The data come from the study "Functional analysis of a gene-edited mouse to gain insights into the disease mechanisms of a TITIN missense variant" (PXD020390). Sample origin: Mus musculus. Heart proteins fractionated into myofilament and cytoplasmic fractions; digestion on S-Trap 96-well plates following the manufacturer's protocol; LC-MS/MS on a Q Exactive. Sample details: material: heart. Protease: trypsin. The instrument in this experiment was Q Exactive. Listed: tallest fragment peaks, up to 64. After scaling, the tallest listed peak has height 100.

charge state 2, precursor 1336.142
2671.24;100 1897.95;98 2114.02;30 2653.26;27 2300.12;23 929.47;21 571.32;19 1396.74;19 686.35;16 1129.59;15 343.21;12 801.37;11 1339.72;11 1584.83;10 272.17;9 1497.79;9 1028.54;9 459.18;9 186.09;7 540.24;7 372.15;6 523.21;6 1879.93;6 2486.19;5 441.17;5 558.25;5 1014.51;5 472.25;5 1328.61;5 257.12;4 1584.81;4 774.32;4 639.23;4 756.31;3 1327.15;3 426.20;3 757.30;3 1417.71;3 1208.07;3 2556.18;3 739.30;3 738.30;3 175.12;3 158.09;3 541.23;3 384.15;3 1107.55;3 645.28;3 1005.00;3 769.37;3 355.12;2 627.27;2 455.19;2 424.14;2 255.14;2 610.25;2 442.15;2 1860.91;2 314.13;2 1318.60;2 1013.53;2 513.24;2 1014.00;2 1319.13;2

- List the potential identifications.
  NAADSVSEPSESTGPITVKDDVEAPR [99%]

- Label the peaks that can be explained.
  158.09,a2
175.12,y1
186.09,b2
255.14,y2-NH3
257.12,b3
272.17,y2
314.13,int SEP
343.21,y3
355.12,b4-NH3
372.15,b4
441.17,b5-H2O
442.15,b5-NH3
459.18,b5
472.25,y4
540.24,b6-H2O
541.23,b6-NH3
558.25,b6
571.32,y5
627.27,b7-H2O
645.28,b7
686.35,y6
756.31,b8-H2O
757.30,b8-NH3
774.32,b8
801.37,y7
929.47,y8
1005.00,y19-H2O++
1014.00,y19++
1028.54,y9
1129.59,y10
1208.07,y23++
1339.72,y12
1396.74,y13
1497.79,y14
1584.83,y15
1879.93,y18-H2O
1897.95,y18
2114.02,y20
2300.12,y22
2486.19,y24

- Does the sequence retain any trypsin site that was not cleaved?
  Yes, 1: after K19.